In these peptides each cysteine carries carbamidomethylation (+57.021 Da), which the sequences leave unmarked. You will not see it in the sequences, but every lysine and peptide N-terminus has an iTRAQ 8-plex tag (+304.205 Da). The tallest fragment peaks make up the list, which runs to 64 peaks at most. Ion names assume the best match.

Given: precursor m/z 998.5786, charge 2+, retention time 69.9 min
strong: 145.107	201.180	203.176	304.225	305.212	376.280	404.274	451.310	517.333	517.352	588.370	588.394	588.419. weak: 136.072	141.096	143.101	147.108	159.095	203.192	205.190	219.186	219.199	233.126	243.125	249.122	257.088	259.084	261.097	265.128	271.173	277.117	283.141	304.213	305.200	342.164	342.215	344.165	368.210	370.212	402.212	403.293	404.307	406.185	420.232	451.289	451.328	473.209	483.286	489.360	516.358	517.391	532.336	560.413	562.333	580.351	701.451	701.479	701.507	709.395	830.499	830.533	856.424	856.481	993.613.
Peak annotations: {"y(1)": 451.310, "y(2)": 580.351, "y(3)": 709.395, "b(1)": 404.274, "b(2)": 517.352, "b(3)": 588.394, "b(4)": 701.479, "b(5)": 830.533, "y(2)-H2O": 562.333, "a(1)": 376.280, "a(2)": 489.360, "a(3)": 560.413, "immonium Y": 136.072}
Best candidate: VLAIEYFFEEK
P(correct): 99%
Chemical formula: C82[13C]14H146N18[15N]2O25
Calculated monoisotopic mass: 1995.1178 Da
Precursor mass error: +12.4 ppm
Matched intensity: 35%
Bonds covered: 8 of 10
Source protein: Copine-6 (Cpne6, A6KH05)
Location: 74-84
Taxon: Rattus norvegicus

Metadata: The analysed material came from Rattus norvegicus. Experimental condition: strain: Sprague-Dawley; material: whole brain tissue; time: 24 h after surgery; mixed groups: cecal ligation and puncture sepsis and sham surgery. The proteins underwent trypsin digestion. Measured on TripleTOF 5600.